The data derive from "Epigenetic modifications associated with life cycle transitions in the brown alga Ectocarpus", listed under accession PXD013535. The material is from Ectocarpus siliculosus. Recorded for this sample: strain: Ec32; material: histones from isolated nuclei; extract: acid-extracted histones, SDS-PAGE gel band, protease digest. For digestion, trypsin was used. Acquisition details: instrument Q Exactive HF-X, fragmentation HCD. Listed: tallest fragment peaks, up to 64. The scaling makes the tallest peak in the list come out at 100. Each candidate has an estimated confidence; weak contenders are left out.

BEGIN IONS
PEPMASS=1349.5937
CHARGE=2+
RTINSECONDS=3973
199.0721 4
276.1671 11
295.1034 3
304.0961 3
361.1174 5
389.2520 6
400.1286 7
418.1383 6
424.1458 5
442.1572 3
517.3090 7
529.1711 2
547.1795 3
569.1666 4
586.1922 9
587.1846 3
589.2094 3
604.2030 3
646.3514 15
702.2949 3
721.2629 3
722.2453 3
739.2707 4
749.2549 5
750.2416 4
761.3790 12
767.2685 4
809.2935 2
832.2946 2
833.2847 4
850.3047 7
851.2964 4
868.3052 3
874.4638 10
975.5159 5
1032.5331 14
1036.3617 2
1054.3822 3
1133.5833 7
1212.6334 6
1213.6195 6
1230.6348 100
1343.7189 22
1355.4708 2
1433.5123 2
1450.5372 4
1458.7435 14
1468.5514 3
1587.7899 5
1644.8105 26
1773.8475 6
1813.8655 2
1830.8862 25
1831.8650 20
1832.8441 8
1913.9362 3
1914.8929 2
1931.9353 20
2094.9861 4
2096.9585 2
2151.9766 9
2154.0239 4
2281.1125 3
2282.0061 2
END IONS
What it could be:
* ENC(pam)EGYTGEGEDLPTGTLDEQITR (prob. 70%)
Peak identities: 276.17 y2, 304.10 internal-C(pam)E, 361.12 internal-C(pam)EG, 389.25 y3, 400.13 b3-H2O, 418.14 b3, 517.31 y4, 529.17 b4-H2O, 547.18 b4, 586.19 b5-H2O, 587.18 b5-NH3, 604.20 b5, 646.35 y5, 739.27 a6, 749.25 b6-H2O, 750.24 b6-NH3, 761.38 y6, 767.27 b6, 850.30 b7-H2O, 851.30 b7-NH3, 868.31 b7, 874.46 y7, 975.52 y8, 1032.53 y9, 1036.36 b9-H2O, 1054.38 b9, 1133.58 y10, 1212.63 y11-H2O, 1213.62 y11-NH3, 1230.63 y11, 1343.72 y12, 1355.47 b12, 1450.54 b13-H2O, 1458.74 y13, 1468.55 b13, 1587.79 y14, 1644.81 y15, 1773.85 y16, 1813.87 y17-NH3, 1830.89 y17, 1914.89 y18-NH3, 1931.94 y18, 2094.99 y19